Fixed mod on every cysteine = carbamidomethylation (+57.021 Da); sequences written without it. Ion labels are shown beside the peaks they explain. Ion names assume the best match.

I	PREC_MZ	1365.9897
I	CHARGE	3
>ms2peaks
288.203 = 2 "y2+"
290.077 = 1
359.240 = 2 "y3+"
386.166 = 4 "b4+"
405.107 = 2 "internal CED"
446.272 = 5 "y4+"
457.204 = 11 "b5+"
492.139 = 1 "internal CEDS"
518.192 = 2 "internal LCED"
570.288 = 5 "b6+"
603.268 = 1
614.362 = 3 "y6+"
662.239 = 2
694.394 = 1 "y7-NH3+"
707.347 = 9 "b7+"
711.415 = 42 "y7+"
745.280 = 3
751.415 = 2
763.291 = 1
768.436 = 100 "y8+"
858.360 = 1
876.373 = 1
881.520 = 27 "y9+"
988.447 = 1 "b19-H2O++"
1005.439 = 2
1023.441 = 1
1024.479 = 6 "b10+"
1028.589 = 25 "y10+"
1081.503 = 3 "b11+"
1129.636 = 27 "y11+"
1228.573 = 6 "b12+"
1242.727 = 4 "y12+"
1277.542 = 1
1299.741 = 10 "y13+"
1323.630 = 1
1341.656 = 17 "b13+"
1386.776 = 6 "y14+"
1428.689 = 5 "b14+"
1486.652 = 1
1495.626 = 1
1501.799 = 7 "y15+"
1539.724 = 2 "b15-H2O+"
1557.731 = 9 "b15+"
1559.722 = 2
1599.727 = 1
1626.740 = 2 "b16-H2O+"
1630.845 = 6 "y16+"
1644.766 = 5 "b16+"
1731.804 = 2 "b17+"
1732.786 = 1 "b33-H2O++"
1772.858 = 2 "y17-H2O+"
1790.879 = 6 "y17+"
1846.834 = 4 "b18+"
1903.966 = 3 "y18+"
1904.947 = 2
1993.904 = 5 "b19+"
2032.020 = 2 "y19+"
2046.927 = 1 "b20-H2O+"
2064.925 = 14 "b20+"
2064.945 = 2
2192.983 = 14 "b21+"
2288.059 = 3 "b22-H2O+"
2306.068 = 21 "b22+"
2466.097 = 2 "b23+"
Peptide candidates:
1) (fo)-TGAQAIHPGYGFLSESSDFAQLCEDSGLTFIGPPASAIR: likely, 70%
2) T(fo)GAQAIHPGYGFLSESSDFAQLCEDSGLTFIGPPASAIR: unlikely, 15%

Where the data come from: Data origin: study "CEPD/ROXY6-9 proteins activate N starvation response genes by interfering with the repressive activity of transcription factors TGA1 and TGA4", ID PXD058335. The sample derives from Arabidopsis thaliana. Sample details: strain: Col-0; material: root; treatment: biotin 150 µM, 1 h; extract: streptavidin pull-down of biotinylated proteins. Peptides were generated by digestion with trypsin. What were the spectra measured on? Q Exactive HF. Where isotope peaks gave a fragment's charge, it was converted to its singly charged m/z.